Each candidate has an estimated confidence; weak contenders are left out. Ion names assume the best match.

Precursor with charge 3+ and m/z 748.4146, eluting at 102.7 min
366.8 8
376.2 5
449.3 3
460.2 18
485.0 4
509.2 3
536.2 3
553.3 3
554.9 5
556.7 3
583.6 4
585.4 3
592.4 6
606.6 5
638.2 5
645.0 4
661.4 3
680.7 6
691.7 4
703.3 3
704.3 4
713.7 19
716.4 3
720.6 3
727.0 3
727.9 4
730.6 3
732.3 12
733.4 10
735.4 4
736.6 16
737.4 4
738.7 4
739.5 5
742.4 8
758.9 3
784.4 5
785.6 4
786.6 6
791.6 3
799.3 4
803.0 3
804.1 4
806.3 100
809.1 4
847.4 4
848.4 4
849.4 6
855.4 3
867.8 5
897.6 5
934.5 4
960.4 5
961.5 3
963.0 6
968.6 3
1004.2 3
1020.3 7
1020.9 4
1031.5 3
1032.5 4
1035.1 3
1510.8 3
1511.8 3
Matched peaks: nothing assigned
Rank 1: no peptide assigned

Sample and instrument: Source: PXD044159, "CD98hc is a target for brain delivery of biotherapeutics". Sample origin: Homo sapiens. Digestion: trypsin. Fragment spectra were generated by CID and measured on Orbitrap Fusion. MS2 resolution: low (0.5 m/z tolerance).